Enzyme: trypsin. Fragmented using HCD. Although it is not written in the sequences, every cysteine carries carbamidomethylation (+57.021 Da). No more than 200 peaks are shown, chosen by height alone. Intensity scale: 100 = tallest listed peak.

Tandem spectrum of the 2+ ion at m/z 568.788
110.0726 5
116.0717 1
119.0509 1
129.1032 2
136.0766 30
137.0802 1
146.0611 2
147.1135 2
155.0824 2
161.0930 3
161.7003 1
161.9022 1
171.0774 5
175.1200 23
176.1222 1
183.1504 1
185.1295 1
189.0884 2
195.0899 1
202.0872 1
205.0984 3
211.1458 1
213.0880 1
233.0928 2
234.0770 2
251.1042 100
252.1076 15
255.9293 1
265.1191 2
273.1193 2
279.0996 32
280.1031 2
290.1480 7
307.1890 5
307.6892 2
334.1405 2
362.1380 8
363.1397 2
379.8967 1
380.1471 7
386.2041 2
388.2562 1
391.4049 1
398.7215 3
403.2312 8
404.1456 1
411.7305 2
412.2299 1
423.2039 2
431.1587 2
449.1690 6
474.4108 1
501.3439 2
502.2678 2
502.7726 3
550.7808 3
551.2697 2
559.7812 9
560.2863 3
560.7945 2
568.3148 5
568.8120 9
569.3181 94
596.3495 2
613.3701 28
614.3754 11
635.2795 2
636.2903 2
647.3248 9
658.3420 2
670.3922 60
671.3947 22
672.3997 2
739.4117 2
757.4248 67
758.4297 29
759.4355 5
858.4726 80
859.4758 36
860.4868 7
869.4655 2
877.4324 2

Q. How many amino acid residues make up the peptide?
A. Length: 10 residues.

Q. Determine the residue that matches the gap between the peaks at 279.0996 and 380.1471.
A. For a gap of 101.0475, the match is threonine (T), with residue mass 101.0477.

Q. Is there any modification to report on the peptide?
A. Yes. Modification(s): deamidation on N1.

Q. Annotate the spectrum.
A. {"175.1200": "y_1 +R", "290.1480": "y_2 +D", "403.2312": "y_3 +L", "613.3701": "y_5 +PL", "307.1890": "y_5²⁺", "670.3922": "y_6 +G", "757.4248": "y_7 +S", "858.4726": "y_8 +T", "279.0996": "b_2 +N(deam)Y", "380.1471": "b_3 +T", "273.1193": "y_2-NH3", "386.2041": "y_3-NH3", "596.3495": "y_5-NH3", "739.4117": "y_7-H2O", "502.2678": "y_9-H2O²⁺", "362.1380": "b_3-H2O", "449.1690": "b_4-H2O", "251.1042": "a_2", "559.7812": "parent-H2O²⁺", "155.0824": "internal GP", "161.0930": "internal TS-CO", "171.0774": "internal TS-H2O", "183.1504": "internal PL-CO", "189.0884": "internal TS", "211.1458": "internal PL", "265.1191": "internal YT", "136.0766": "imm Y", "137.0802": "imm Y M+1", "176.1222": "y_1 M+1", "252.1076": "a_2 M+1", "280.1031": "b_2 M+1", "307.6892": "y_5²⁺ M+1", "363.1397": "b_3-H2O M+1", "560.2863": "parent-H2O²⁺ M+1", "614.3754": "y_5 M+1", "671.3947": "y_6 M+1", "672.3997": "y_6 M+2", "758.4297": "y_7 M+1", "759.4355": "y_7 M+2", "859.4758": "y_8 M+1", "860.4868": "y_8 M+2"}

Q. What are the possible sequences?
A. N(deam)YTSGPLLDR, 99%

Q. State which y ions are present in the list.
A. y1, y2, y3, y5, y6, y7 and y8.